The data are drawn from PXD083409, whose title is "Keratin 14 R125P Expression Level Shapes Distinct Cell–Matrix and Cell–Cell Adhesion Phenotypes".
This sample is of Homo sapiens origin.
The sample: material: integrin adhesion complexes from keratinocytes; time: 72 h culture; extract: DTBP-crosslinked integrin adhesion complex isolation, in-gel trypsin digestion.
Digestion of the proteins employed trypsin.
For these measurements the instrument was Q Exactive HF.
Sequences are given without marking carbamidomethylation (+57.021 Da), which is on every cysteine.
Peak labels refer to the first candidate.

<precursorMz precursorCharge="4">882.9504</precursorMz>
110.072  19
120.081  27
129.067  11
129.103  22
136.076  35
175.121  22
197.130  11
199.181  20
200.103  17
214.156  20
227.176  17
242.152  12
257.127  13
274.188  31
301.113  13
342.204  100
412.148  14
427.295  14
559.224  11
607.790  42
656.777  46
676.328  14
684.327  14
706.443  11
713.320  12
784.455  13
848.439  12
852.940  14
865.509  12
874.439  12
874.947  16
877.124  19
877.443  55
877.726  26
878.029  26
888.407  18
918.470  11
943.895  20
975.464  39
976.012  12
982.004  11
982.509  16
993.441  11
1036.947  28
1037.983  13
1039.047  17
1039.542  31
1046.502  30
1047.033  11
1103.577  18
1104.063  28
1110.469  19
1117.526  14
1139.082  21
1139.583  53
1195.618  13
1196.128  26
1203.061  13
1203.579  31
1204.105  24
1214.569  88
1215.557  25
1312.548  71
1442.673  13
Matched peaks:
- 1139.583: y21 2+ isotope
- 1039.542: y19 2+ isotope
- 120.081: imm(F)
- 1196.128: y22 2+ isotope
- 129.103: y1-H2O
- 1139.082: y21 2+
- 1103.577: y20 2+
- 1039.047: y19 2+
- 684.327: b7
- 257.127: b2
- 784.455: y6-NH3
- 1195.618: y22 2+
Call: QQGAEAVQAQQLAEGASEQALSAQEGFERIKQK
Certainty: 60%
Observed mass: 3527.772 Da